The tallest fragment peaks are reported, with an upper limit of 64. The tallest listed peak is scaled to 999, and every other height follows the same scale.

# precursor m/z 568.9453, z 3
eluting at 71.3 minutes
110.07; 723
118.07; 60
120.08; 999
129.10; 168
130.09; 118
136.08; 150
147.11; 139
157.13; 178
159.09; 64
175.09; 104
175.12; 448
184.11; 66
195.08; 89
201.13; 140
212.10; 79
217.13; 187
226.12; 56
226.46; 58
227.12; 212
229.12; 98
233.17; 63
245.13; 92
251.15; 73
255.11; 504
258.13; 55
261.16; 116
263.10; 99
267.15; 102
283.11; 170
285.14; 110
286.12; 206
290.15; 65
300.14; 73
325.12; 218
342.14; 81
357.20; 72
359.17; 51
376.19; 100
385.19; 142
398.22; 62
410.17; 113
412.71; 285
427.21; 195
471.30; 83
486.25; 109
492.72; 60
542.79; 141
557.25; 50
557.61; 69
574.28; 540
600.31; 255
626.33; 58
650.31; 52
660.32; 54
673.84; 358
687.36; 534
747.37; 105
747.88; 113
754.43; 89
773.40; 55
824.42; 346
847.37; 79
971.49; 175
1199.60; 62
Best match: NPFFDLFHLFHDR
Confidence in the match: 0.99
Mods: none
Monoisotopic mass: 1703.8209 Da
Precursor error: -4.0 ppm
Share of listed intensity explained: 66%
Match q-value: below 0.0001
Assigned peaks: 110.07 [Imm-H]; 120.08 [Imm-F]; 175.12 [y1]; 184.11 [a2]; 195.08 [b2-17]; 201.13 [DL-28 internal]; 212.10 [b2]; 217.13 [PF-28 internal]; 229.12 [DL internal]; 245.13 [PF internal]; 251.15 [HL internal]; 263.10 [FD internal]; 285.14 [FH internal]; 290.15 [y2]; 342.14 [b3-17]; 359.17 [b3]; 376.19 [FDL internal]; 398.22 [LFH internal]; 410.17 [FFD internal]; 412.71 [y6^2]; 427.21 [y3]; 486.25 [y7^2]; 542.79 [y8^2]; 557.25 [y4-17]; 574.28 [y4]; 600.31 [y9^2]; 673.84 [y10^2]; 687.36 [y5]; 747.37 [y11^2]; 747.88 [y11^2 isotope]; 824.42 [y6]; 971.49 [y7]; 1199.60 [y9]

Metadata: The peptides come from proteins digested with trypsin. Precursor fragmentation: HCD.